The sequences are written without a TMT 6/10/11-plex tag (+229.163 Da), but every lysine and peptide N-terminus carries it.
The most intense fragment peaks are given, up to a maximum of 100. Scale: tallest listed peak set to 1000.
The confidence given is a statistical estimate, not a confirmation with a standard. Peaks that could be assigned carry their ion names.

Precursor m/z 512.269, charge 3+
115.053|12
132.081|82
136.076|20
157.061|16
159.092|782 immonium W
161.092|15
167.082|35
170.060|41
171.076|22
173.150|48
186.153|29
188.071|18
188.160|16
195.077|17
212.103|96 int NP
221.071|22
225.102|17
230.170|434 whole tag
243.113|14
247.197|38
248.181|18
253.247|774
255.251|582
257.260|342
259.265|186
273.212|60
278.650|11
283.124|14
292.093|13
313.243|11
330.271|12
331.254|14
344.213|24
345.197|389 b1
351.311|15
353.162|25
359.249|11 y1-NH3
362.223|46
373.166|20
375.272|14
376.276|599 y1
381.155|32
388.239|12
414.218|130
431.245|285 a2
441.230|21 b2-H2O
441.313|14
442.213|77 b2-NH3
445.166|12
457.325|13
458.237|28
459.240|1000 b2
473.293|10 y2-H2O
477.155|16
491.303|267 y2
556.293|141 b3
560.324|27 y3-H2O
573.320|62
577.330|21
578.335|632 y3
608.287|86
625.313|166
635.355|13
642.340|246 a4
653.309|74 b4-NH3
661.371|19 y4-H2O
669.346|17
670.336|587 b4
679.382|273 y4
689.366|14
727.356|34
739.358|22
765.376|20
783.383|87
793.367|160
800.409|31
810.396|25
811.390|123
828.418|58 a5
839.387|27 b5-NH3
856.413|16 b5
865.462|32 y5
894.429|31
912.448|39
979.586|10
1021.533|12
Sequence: DNPNWTSDK
Conf.: secure, 99%
Mods: only the fixed ones
Formula: C61[13C]8H105N15[15N]2O22
Theoretical neutral mass: 1533.7829 Da
Share of listed intensity explained: 61%
Precursor neutral mass: 1533.785 Da
Order not fixed by the main ion series: none

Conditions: Sample origin: Lathyrus oleraceus subsp. oleraceus. Sample details: material: seed protein isolate. Peptides were generated by digestion with trypsin. Instrument used: Q Exactive.